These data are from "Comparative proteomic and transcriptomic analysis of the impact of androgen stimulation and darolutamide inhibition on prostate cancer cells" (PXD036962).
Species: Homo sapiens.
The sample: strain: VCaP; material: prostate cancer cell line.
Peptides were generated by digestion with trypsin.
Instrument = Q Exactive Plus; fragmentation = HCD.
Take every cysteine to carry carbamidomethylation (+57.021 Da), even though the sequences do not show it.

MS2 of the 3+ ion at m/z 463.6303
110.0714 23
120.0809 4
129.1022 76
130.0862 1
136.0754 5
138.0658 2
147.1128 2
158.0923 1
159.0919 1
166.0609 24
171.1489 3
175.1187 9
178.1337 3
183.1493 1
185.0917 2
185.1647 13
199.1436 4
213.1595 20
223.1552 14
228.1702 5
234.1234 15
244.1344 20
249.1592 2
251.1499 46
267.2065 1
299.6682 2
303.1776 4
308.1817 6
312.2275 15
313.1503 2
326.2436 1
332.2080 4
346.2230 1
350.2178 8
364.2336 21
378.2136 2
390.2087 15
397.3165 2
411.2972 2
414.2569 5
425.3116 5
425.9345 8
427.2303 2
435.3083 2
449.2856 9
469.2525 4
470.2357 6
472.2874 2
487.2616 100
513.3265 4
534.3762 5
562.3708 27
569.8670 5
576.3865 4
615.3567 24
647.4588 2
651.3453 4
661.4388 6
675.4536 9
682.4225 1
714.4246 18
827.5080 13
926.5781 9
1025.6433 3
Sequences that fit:
- IHLVVLVKPSGAR	0.99
Modifications: none | Formula: C64H113N19O15 | Share of listed intensity explained: 74% | Bonds covered: 11 of 12 | Protein: Coxsackievirus and adenovirus receptor (CXADR, P78310) | Residues: 133-145 | Taxon: Homo sapiens | Observed mass: 1387.869 Da | Order taken from the database: G11-A12
Explained peaks: y1 at 175.1187, y3 at 303.1776, y4 at 390.2087, y5 at 487.2616, y5²⁺ at 244.1344, y6 at 615.3567, y6²⁺ at 308.1817, y7 at 714.4246, y8 at 827.5080, y8²⁺ at 414.2569, y9 at 926.5781, y10 at 1025.6433, y10²⁺ at 513.3265, y11²⁺ at 569.8670, y12³⁺ at 425.9345, b2 at 251.1499, b3 at 364.2336, b5 at 562.3708, b6 at 675.4536, y1-NH3 at 158.0923, y5-H2O at 469.2525, y5-NH3 at 470.2357, y6-NH3²⁺ at 299.6682, b3-H2O at 346.2230, a2 at 223.1552, a5 at 534.3762, a6 at 647.4588, internal VV-CO at 171.1489, internal PS at 185.0917, internal LV-CO at 185.1647, internal VV at 199.1436, internal LV at 213.1595, internal VK at 228.1702, internal LVV at 312.2275, internal PSGA at 313.1503, internal HLV at 350.2178, internal VVLV at 411.2972, internal LVVL at 425.3116, internal HLVV at 449.2856, imm(H) at 110.0714